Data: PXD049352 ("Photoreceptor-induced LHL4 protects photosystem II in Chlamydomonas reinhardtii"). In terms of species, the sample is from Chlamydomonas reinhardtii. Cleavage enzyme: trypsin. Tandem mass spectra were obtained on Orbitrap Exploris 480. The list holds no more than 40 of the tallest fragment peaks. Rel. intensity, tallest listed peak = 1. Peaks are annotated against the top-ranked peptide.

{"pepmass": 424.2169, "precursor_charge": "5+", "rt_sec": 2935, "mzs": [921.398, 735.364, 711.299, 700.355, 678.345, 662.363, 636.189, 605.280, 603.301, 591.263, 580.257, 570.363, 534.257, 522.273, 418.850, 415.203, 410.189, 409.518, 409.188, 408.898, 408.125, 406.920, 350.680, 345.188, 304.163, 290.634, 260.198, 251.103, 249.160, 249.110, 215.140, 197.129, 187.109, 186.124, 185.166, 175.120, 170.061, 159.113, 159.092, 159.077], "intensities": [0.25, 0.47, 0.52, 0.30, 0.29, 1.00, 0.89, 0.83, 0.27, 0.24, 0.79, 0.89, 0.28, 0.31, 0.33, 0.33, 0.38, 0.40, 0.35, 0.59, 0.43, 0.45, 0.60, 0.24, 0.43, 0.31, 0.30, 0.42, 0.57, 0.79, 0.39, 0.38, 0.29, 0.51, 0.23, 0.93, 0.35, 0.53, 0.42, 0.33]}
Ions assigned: y1 +R at 175.120 | y5 at 603.301 | y6 +P at 700.355 | y6²⁺ at 350.680 | W immonium at 159.092
Plausible peptides:
* NPVETSFEKWAKPGHFSR, probability 0.60
Measured neutral mass: 2116.048 Da